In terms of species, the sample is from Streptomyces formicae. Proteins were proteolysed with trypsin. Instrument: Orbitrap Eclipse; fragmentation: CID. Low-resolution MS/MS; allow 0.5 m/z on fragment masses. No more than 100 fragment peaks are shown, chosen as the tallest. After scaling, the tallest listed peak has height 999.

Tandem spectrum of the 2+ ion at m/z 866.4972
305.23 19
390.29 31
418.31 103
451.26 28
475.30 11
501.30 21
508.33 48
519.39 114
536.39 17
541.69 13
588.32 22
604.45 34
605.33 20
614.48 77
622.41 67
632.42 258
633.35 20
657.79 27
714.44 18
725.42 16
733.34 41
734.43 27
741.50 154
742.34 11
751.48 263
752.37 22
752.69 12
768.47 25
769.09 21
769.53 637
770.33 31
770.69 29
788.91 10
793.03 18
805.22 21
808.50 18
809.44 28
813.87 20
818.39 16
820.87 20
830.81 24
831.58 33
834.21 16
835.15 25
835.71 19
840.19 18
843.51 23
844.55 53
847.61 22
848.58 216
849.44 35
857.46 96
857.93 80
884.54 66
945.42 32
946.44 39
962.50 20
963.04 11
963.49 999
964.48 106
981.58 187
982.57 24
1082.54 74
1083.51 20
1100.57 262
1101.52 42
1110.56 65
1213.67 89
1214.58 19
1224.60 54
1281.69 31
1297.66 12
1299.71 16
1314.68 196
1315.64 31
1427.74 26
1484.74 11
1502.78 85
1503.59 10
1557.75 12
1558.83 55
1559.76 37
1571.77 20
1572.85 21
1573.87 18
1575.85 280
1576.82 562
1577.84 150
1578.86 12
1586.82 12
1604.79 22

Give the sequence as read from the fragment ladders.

A neutral mass of 1730.980 Da follows from the precursor at m/z 866.4972 with charge 2+.

From a start of water plus a proton (19.018), the y ions read from the C-terminal end:
y1 451.26: +432.24 = K(+304.21)
y2 508.33: +57.07 = G
y3 622.41: +114.08 = N
y? 963.49: +341.08 = residues not identified by this step
y? 1100.57: +137.08 = H
y? 1213.67: +113.10 = L/I
y? 1314.68: +101.01 = T
Difference between MH+ and the last y ion: 417.31 = L/I with the terminal +304.21

b ladder, read from the N-terminal end, beginning with a proton (1.007):
b1 418.31: +417.30 = L/I with the terminal +304.21
b2 519.39: +101.08 = T
b3 632.42: +113.03 = L/I
b4 769.53: +137.11 = H
b6 981.58: +212.05 = possibly D + P, or L/I + V (order not shown)
b7 1110.56: +128.98 = E
b8 1224.60: +114.04 = N
b9 1281.69: +57.09 = G
Mass difference, last b ion to MH+ minus H2O: 432.29 = K(+304.21)

Combined: [TMTpro]-LTLH[212.05 Da]ENGK[TMTpro]. These steps give only the mass of each gap. L = Leu or Ile.

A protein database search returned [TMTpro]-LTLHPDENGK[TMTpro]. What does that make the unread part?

212.05 = PD (calculated 212.080)
Calculated mass 1730.981 Da; observed 1730.980 Da.

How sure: 0.99
Peak annotations:
m/z 390.29: a1
m/z 418.31: b1
m/z 451.26: y1
m/z 501.30: b2-H2O
m/z 508.33: y2
m/z 519.39: b2
m/z 614.48: b3-H2O
m/z 622.41: y3
m/z 632.42: b3
m/z 633.35: b3 isotope
m/z 657.79: y9^2
m/z 733.34: y4-H2O
m/z 741.50: a4
m/z 751.48: y4 or b4-H2O
m/z 769.53: b4
m/z 770.33: b4 isotope
m/z 848.58: b5-H2O
m/z 857.46: precursor-H2O^2
m/z 945.42: y6-H2O
m/z 946.44: y6-NH3
m/z 963.49: y6
m/z 964.48: y6 isotope
m/z 981.58: b6
m/z 982.57: b6 isotope
m/z 1082.54: y7-H2O
m/z 1100.57: y7
m/z 1101.52: y7 isotope
m/z 1110.56: b7
m/z 1213.67: y8
m/z 1214.58: y8 isotope
m/z 1224.60: b8
m/z 1281.69: b9
m/z 1314.68: y9
m/z 1315.64: y9 isotope